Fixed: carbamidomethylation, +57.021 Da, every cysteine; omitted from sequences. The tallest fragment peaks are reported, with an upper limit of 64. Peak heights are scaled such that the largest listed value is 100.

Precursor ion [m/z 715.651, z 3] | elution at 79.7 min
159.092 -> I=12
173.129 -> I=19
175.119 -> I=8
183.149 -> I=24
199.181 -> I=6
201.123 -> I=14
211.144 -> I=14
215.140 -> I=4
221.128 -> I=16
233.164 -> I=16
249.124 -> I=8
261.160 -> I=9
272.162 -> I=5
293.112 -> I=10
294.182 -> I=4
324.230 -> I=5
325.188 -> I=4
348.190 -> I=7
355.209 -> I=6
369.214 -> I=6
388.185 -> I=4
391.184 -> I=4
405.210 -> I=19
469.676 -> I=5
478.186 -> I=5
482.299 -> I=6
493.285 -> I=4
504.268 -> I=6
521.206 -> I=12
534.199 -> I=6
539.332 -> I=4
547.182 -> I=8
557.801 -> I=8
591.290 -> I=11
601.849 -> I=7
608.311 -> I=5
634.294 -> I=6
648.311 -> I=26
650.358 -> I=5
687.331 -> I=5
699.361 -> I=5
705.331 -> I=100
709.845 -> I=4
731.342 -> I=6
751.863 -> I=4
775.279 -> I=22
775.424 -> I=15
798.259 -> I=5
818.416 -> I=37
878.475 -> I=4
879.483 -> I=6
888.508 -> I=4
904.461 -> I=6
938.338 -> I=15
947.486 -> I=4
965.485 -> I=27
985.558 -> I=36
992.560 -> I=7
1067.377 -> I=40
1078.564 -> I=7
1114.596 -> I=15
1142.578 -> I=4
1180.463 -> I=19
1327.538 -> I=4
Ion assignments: 348.190 y3 | 405.210 y4 | 591.290 y5 | 648.311 y6 | 705.331 y7 | 818.416 y8 | 965.485 y9 | 1078.564 y10 | 547.182 b5 | 775.279 b7 | 938.338 b8 | 1067.377 b9 | 1180.463 b10 | 1327.538 b11 | 388.185 y4-17 | 233.164 int IF-28 | 261.160 int IF | 293.112 int YE | 521.206 int PMYE | 634.294 int PMYEI | 159.092 imm(W)
Sequences that fit: {"AAECDPMYEIFLGGWGNSK": "very high"}
Modified residues: only the fixed ones | Elemental formula: C95H137N23O30S2 | Intensity explained: 55% | Bond coverage: 11 of 18 | Protein: Farnesoic acid O-methyl transferase domain-containing protein (PSYICH_LOCUS7491, A0A9P0CVC4) | Residues: 42-60 | Observed mass: 2143.931 Da | Cleavage: one end was not made by the enzyme | Residues whose order the peaks leave open: A1-D5, P6-M7, N17-K19

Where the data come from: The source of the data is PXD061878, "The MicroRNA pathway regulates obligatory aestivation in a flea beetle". The sample originates from Psylliodes chrysocephalus. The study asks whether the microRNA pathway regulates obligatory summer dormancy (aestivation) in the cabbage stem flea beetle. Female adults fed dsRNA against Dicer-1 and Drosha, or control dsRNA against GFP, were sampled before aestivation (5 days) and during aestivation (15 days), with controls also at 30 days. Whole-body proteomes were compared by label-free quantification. Conditions of this sample: material: whole body, adult females (pool of 4). Enzyme used for proteolysis: trypsin. Fragmentation was carried out by HCD, with Q Exactive as the instrument.